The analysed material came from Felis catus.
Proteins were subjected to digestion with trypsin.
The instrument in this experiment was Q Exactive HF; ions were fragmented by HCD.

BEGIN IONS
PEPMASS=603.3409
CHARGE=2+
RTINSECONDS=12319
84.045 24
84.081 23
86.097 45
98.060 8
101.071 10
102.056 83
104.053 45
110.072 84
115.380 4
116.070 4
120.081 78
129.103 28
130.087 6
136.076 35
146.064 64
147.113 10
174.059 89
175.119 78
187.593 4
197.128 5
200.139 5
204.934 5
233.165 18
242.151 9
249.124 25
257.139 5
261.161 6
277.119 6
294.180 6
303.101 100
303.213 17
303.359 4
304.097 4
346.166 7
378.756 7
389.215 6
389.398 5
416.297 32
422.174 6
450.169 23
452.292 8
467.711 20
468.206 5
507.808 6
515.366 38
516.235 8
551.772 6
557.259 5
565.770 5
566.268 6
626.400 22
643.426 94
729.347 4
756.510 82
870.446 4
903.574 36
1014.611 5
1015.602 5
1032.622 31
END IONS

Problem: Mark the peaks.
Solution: immonium E-H2O = 84.045 | immonium K-NH3 = 84.081 | immonium L/I = 86.097 | immonium Q = 101.071 | immonium E = 102.056 | immonium M = 104.053 | immonium F = 120.081 | a1 = 146.064 | b1 = 174.059 | y1 = 175.119 | internal FL-CO = 233.165 | internal LQ = 242.151 | internal EF-CO = 249.124 | internal FL = 261.161 | internal EF = 277.119 | b2 = 303.101 | y2 = 303.213 | y6^2+ = 378.756 | y3 = 416.297 | a3 = 422.174 | b3 = 450.169 | y7^2+ = 452.292 | y8-H2O^2+ = 507.808 | y4 = 515.366 | y5-NH3 = 626.400 | y5 = 643.426 | y6 = 756.510 | y7 = 903.574 | y8-H2O = 1014.611 | y8-NH3 = 1015.602 | y8 = 1032.622

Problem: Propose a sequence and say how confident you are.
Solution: [Acetyl]-MEFLQVLKR (confident, 99%)

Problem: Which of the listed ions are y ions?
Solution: y1, y2, y3, y4, y5, y6, y7 and y8.

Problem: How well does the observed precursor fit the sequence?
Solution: The calculated m/z is 603.3392, so the error is +2.8 ppm.

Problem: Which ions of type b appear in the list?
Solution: b1, b2 and b3.

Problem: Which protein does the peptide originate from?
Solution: NADH dehydrogenase [ubiquinone] 1 alpha subcomplex subunit 12 (NDUFA12, A0ABI7ZTA9), residues 1 to 9.